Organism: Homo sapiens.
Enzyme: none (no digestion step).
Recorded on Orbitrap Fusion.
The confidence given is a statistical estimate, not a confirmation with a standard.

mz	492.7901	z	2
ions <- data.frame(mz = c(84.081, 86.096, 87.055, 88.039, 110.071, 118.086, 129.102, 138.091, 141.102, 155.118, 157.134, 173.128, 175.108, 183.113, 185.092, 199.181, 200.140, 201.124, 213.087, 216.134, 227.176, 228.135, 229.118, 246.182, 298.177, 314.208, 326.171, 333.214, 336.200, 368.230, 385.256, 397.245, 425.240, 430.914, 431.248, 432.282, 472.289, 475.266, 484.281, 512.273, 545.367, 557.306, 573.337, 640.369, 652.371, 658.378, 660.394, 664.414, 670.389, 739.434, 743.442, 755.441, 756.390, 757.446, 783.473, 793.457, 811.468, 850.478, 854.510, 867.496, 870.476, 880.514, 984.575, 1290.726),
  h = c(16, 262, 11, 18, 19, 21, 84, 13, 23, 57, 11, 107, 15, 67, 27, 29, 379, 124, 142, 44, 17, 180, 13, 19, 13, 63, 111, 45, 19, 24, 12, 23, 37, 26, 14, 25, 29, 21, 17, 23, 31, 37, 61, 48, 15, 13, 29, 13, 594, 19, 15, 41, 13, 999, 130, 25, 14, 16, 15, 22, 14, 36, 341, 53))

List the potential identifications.
NLPDIVSKV (0.99)

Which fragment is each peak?
757.446 is y7, 200.140 is a2, 984.575 is prec, 86.096 is L/I immonium, 228.135 is b2, 213.087 is int(PD), 201.124 is int(DI-CO), 326.171 is int(LPD), 640.369 is int(PDIVSK), 333.214 is y3, 216.134 is int(SK), 425.240 is int(PDIV), 545.367 is y5, 660.394 is y6, 185.092 is int(PD-CO), 432.282 is y4, 512.273 is int(PDIVS), 867.496 is b8, 118.086 is y1, 246.182 is y2, 739.434 is y7-H2O, 88.039 is D immonium, 484.281 is prec-NH3(2+), 84.081 is K-NH3 immonium, 652.371 is b6, 229.118 is int(DI), 87.055 is a1

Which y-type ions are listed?
y1, y2, y3, y4, y5, y6 and y7.

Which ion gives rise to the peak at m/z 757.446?
m/z 757.446 is due to y7, that is, the last 7 residues (PDIVSKV), charge 1+.

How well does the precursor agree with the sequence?
The theoretical m/z is 492.7898, which gives an error of +0.5 ppm.